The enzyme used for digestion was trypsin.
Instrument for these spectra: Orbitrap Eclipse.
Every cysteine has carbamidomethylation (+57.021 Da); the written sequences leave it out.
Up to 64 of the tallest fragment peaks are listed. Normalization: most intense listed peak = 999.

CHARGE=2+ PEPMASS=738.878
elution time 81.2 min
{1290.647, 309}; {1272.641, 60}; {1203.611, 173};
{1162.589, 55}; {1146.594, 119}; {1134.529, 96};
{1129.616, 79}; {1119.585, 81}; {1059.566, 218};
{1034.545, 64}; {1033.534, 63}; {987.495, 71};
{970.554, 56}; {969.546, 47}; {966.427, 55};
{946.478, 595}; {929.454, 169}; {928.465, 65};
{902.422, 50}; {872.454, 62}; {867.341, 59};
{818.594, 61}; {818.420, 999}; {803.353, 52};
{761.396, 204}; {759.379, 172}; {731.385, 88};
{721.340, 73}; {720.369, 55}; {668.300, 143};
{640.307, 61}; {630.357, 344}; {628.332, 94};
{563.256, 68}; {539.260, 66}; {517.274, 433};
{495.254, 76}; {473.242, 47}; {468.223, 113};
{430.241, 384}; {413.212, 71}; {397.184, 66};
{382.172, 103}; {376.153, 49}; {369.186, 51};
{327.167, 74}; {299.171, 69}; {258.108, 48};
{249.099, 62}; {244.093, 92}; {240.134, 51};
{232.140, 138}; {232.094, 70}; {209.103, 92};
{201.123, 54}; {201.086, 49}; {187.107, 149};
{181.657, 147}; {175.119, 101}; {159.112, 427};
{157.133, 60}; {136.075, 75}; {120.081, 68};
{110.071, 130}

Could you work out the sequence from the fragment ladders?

A precursor at m/z 738.878 with charge 2+ means a neutral mass of 1475.741 Da.

y series read C-terminus first; origin at water plus a proton (19.018):
y1 175.119: +156.101 = R
y2 232.140: +57.021 = G
y4 430.241: +198.101 = a gap that may be P + T (this step gives no order)
y5 517.274: +87.033 = S
y6 630.357: +113.083 = L/I
y7 761.396: +131.039 = M
y8 818.420: +57.024 = G
y9 946.478: +128.058 = Q
y10 1059.566: +113.088 = L/I
y11 1146.594: +87.028 = S
y12 1203.611: +57.017 = G
y13 1290.647: +87.036 = S
Going from the last y ion to the whole peptide (MH+): 186.10 = a gap that may be S + V (this step gives no order)

So far the sequence reads [186.10 Da]SGSLQGMLS[198.101 Da]GR, with masses in place of the unread parts. L stands for leucine or isoleucine, which have the same mass.

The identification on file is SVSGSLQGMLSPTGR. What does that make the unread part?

The gap of 186.10 is SV, calculated 186.100.
The gap of 198.101 is PT, calculated 198.100.
Calculated mass 1475.740 Da; observed 1475.741 Da.

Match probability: 99%
Ions assigned:
- y1, 175.12
- y2, 232.14
- y4, 430.24
- y5, 517.27
- y6, 630.36
- y7, 761.40
- y8, 818.42
- y9, 946.48
- y10, 1059.57
- y11, 1146.59
- y12, 1203.61
- y13, 1290.65
- b2, 187.11
- y4-NH3, 413.21
- y9-H2O, 928.47
- y9-NH3, 929.45
- y13-H2O, 1272.64
- a2, 159.11
- SL internal, 201.12
- SGS internal, 232.09
- LQG internal, 299.17